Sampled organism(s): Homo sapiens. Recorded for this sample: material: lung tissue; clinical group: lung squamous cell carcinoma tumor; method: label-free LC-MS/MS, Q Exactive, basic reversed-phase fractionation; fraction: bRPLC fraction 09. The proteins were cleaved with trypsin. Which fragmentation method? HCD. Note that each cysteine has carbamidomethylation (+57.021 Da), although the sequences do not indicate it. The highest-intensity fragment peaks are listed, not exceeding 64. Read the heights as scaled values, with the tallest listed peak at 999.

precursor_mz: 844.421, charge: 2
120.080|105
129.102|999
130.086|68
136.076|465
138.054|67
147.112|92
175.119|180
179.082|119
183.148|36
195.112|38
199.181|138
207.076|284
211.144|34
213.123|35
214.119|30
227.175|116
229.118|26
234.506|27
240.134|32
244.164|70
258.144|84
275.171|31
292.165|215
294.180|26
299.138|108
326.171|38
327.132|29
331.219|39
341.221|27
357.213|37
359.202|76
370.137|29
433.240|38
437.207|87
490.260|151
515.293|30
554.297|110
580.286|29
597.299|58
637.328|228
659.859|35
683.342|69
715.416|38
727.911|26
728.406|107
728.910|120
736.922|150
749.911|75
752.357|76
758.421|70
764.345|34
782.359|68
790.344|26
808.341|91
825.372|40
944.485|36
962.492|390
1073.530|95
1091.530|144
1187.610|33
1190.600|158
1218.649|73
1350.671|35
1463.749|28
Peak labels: 147.112 is y1+ +K, 275.171 is y2+ +Q, 433.240 is y4+ +GT, 490.260 is y5+ +G, 637.328 is y6+ +F, 752.357 is y7+ +D, 962.492 is y9+ +PL, 1091.530 is y10+ +E, 1190.600 is y11+ +V, 659.859 is y12++ +K, 207.076 is b1+ +[+43.0058]-Y, 370.137 is b2+ +Y, 597.299 is b4+ +KV, 129.102 is y1-H2O+, 130.086 is y1-NH3+, 258.144 is y2-NH3+, 944.485 is y9-H2O+, 1073.530 is y10-H2O+, 1463.749 is y13-H2O+, 179.082 is a1+, 183.148 is internal PL-CO, 211.144 is internal PL, 229.118 is internal VE, 292.165 is internal YK, 326.171 is internal VEP, 357.213 is internal KVE, 120.080 is imm F, 136.076 is imm Y
Possible peptides:
1. [+43.0058]-YYKVEPLDFGGTQK | 99%
Chemical formula: C78H114N18O24
Theoretical neutral mass: 1686.8253 Da
Matched intensity: 64%
Bonds covered: 11 of 13
Protein match: Beta-hexosaminidase subunit beta (HEXB, P07686)
Residues: 463-476
Order not shown by the fragments: P6-L7, G11-T12